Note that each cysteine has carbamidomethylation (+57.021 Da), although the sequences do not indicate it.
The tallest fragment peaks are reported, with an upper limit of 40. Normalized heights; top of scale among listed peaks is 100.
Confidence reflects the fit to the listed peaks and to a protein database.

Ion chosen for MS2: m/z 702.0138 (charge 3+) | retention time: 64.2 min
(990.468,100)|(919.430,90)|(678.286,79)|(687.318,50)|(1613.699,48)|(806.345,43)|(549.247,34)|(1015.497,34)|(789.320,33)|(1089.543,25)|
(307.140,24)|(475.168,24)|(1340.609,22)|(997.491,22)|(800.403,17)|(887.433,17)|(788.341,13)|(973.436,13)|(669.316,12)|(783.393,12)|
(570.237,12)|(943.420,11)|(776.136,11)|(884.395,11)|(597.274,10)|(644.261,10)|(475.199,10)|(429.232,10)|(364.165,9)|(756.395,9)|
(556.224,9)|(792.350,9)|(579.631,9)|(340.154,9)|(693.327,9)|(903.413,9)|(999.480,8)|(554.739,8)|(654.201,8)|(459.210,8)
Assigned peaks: 307.140 is y2 +CK, 364.165 is y3 +G, 549.247 is y5 +GQ, 678.286 is y6 +E, 806.345 is y7 +Q, 919.430 is y8 +L, 990.468 is y9 +A, 1089.543 is y10 +V, 429.232 is b4, 687.318 is b6 +EE, 800.403 is b7 +I, 887.433 is b8 +S, 1015.497 is b9 +Q, 475.199 is y4-NH3, 788.341 is y7-H2O, 789.320 is y7-NH3, 973.436 is y9-NH3, 669.316 is b6-H2O, 997.491 is b9-H2O, 459.210 is int. LSEE, 475.168 is int. SEEE
Assignment: VLSEEEISQVALQEGQGCK [confident]
Molecular formula: C87H146N24O34S
Calculated monoisotopic mass: 2103.0154 Da
Precursor mass error: +2.0 ppm
Backbone bonds with an ion: 12 of 18
Protein: Pentraxin 3 (ptx3a, A0A8D0D8I8)
Protein positions: 426-444
Neutral mass: 2103.020 Da
Residues the ladder does not order: V1-E4, G15-Q16, C18-K19

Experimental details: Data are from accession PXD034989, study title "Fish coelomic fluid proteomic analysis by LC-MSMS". Proteins were digested with trypsin. Run on timsTOF Pro.